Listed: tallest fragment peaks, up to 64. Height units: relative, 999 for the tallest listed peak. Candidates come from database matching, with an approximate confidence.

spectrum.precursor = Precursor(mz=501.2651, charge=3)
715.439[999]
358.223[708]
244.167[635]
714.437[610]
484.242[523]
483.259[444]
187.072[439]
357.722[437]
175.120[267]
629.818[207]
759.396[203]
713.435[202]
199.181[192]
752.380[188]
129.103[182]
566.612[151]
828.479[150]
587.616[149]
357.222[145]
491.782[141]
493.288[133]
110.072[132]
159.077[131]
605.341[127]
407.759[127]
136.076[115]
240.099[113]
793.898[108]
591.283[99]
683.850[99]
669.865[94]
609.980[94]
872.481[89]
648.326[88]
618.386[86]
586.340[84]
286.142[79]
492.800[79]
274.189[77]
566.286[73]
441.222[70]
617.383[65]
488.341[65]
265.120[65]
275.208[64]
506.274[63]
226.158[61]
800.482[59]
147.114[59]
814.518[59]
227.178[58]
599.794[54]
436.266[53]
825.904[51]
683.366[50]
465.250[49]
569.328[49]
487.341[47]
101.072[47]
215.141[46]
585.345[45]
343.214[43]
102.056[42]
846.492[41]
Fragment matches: 147.11 (y1), 244.17 (y2), 605.34 (y11^2), 669.87 (y12^2), 591.28 (b5), 629.82 (b11^2), 129.10 (y1-H2O), 226.16 (y2-H2O), 265.12 (a2), 102.06 (E immonium), 136.08 (Y immonium)
Top hit: YEAARPELGRDPK [0.90]
PTMs: none | Molecular formula: C65H104N20O21 | Explained intensity: 16% | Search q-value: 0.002 | Observed mass: 1500.773 Da | Order taken from the database: A3-R5, P6-D11

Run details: This sample is of Acididesulfobacillus acetoxydans origin. Protease for the digest: trypsin. Which instrument and fragmentation? Orbitrap Exploris 480 and HCD.